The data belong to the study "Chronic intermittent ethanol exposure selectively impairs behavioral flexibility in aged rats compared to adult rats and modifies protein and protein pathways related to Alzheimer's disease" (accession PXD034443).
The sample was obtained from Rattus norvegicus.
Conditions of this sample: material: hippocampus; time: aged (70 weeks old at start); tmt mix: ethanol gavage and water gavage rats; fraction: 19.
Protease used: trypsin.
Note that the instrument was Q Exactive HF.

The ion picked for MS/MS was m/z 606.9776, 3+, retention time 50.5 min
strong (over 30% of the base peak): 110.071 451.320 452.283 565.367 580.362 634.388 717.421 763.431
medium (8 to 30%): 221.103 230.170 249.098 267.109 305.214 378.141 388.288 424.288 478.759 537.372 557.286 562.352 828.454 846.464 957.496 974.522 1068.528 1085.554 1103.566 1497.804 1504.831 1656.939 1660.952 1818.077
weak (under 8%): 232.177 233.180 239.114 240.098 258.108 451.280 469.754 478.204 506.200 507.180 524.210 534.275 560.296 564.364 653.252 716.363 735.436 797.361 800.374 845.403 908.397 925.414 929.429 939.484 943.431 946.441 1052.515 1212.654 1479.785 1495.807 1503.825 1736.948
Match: [+304.2071]-FIC[+47.9847]EQEHEK[+304.2071] (90%)
Elemental formula: C66[13C]14H125N15[15N]4O26S
Matched intensity: 67%
Cleavages seen: 8 of 8
Source protein: Heat shock protein 105 kDa (Hsph1, Q66HA8)
Location: 657-665
Species: Rattus norvegicus
Order not fixed by the main ion series: none
Labelled peaks:
| m/z | ion |
|---|---|
| 110.071 | H immonium |
| 239.114 | internal EH-CO |
| 240.098 | internal EQ-H2O |
| 249.098 | internal EH-H2O |
| 258.108 | internal EQ |
| 267.109 | internal EH |
| 305.214 | cleaved tag |
| 424.288 | a1 |
| 451.320 | y1 |
| 452.283 | b1 |
| 478.759 | y5-H2O²⁺ |
| 524.210 | internal EQEH |
| 537.372 | a2 |
| 562.352 | y2-H2O |
| 565.367 | b2 |
| 580.362 | y2 |
| 716.363 | b3 |
| 717.421 | y3 |
| 828.454 | y4-H2O |
| 845.403 | b4 |
| 846.464 | y4 |
| 957.496 | y5-NH3 |
| 974.522 | y5 |
| 1085.554 | y6-H2O |
| 1103.566 | y6 |